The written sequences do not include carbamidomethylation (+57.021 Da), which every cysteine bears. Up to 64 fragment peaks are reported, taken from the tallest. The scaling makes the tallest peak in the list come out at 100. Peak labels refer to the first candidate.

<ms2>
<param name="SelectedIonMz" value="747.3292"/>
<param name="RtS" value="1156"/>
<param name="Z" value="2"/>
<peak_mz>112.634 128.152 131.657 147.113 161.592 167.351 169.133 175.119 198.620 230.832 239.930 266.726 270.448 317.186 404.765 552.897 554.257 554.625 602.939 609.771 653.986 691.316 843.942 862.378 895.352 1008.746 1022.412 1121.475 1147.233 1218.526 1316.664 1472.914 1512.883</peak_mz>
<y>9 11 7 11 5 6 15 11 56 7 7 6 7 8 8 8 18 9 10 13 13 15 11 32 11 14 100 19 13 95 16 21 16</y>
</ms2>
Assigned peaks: 175.119 y1 | 554.257 y4 | 691.316 y5 | 862.378 y7 | 1022.412 y8 | 1121.475 y9 | 1218.526 y10 | 609.771 y10++
Match: SSTPVCNGHSYER - 99%
Formula: C60H92N20O23S; Mass error: +4.9 ppm; Share of listed intensity explained: 50%; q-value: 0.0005

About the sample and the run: This one is from Schistosoma mansoni. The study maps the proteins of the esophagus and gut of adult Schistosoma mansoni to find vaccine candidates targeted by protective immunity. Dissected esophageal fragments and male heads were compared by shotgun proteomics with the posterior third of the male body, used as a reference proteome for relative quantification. The sample: material: esophageal fragment; time: adult, 45 days after mouse infection. For digestion, trypsin was used.